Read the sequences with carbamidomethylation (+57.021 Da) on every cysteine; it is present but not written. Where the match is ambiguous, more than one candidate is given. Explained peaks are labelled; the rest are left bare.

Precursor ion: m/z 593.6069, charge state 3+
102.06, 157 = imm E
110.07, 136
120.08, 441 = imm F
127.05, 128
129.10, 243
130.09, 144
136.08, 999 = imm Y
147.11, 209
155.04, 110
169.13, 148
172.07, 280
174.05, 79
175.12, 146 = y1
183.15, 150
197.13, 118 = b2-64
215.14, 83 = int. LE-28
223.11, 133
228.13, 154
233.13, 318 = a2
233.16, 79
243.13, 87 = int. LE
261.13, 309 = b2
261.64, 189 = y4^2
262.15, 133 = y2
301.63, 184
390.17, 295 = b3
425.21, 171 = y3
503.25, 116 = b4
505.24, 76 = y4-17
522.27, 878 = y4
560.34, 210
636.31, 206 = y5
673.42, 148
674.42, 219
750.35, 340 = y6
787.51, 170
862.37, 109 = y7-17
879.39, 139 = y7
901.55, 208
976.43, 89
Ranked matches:
1) M(+15.99)LELFSYENNPYSR - 99%
Modifications: oxidation on M1
Chemical formula: C79H115N19O26S
Mass error: +0.4 ppm
Observed mass: 1777.799 Da
Residues whose order the peaks leave open: M1-L2, F5-Y7

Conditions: Percoll-gradient chloroplasts from rosette leaves; lysis with PreOmics iST buffer, S-trap trypsin digestion; nanoLC (EASY-nLC 1200, Aurora 25 cm C18, 160 min gradient) on Q Exactive HF, positive ESI, data-dependent top-12 MS/MS; label-free quantification. The digest was prepared with trypsin. Fragmentation by HCD; spectra measured on Q Exactive HF.